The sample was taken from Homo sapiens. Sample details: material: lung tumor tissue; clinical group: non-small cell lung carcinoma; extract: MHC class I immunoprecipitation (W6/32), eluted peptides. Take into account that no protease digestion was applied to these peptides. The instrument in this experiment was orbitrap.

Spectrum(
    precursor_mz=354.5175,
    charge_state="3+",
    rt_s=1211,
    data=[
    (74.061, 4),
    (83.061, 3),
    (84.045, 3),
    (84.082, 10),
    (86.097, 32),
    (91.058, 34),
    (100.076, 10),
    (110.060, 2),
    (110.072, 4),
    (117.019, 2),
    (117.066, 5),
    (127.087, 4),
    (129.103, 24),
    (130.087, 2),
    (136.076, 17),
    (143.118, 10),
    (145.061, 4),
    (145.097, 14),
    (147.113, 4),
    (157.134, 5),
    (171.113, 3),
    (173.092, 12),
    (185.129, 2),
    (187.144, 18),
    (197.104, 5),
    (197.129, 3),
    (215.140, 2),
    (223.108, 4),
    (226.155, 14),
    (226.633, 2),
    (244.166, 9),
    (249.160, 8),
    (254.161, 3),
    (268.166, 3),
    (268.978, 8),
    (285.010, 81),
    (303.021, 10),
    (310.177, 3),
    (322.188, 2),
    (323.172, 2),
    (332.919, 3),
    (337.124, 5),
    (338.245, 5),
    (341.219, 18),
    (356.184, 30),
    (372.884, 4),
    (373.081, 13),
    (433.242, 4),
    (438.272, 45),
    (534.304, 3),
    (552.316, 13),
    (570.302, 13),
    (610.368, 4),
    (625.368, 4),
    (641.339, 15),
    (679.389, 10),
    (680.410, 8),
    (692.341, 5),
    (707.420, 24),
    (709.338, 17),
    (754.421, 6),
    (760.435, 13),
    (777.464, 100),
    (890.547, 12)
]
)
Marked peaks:
147.113	y1 +K
74.061	y1(2+)
433.242	y4 +TQG
570.302	y5 +H
641.339	y6 +A
754.421	y7 +L
145.061	b2 +GS
129.103	y1-18
130.087	y1-17
117.066	a2
84.045	immonium Q-17
84.082	immonium K-17
86.097	immonium L/I
110.072	immonium H
136.076	immonium Y
Interpretation: GSYLAHTQGK
Confidence in the match: 90%
Not ruled out: none
Elemental formula: C46H72N14O15
Calculated mass: 1060.5302 Da
Precursor error: +0.5 ppm
Bonds covered: 6 of 9
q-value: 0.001
Protein: Splicing factor 3A subunit 2 (SF3A2, Q15428)
Location: 67-76
Taxon: Homo sapiens
Observed mass: 1060.531 Da
Stretches of unproven order: G1-S2, T7-G9
Probably mixed in: ATLPKNPPPK/3 at m/z 354.88, with b2 173.092, y2 244.166, y3 341.219, y4 438.272, y5 552.316, b6 625.368, y6 680.410, y7 777.464, y8 890.547